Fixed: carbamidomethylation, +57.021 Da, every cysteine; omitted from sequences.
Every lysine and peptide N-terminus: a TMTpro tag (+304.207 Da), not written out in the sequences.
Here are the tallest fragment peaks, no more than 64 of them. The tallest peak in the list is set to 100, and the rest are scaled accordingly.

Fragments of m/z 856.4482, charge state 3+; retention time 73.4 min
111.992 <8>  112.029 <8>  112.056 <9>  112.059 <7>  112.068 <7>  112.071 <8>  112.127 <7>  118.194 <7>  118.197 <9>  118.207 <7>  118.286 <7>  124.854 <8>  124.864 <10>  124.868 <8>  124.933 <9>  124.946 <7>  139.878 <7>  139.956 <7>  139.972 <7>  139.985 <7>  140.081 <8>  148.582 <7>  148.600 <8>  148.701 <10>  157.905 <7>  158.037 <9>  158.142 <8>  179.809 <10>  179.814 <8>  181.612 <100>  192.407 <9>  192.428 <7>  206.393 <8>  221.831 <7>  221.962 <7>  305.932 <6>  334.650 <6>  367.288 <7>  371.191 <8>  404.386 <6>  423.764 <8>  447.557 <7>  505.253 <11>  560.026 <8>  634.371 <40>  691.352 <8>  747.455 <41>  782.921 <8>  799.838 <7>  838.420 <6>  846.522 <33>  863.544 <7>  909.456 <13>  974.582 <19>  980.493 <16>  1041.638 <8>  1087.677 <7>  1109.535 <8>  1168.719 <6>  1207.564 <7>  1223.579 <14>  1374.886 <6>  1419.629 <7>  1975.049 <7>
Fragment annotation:
y4	505.253
y6	691.352
y7	838.420
y8	909.456
y9	980.493
y10	1109.535
y11	1223.579
b3	634.371
b4	747.455
b5	846.522
b6	974.582
int(QLE)	371.191
Ranking:
  TLDLVQLEQNEAAFSVAVCR | 99%
Modified residues: only the fixed ones; Theoretical neutral mass: 2566.3386 Da; Precursor mass error: -6.2 ppm; Cleavages seen: 11 of 19; Protein: Splicing factor 3B subunit 3 (SF3B3, Q15393); Residues: 876-895; Organism: Homo sapiens; Residues whose order the peaks leave open: T1-D3, L7-Q9, S15-V16, A17-R20

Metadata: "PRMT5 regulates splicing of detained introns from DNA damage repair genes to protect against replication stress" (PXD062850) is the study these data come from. The origin of the sample is Homo sapiens. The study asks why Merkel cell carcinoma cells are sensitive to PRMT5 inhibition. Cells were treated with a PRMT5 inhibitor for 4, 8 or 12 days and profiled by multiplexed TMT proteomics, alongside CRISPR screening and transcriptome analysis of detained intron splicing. Sample conditions: material: Merkel cell carcinoma cells. enzyme=trypsin. Fragmentation: HCD; instrument: Orbitrap Eclipse.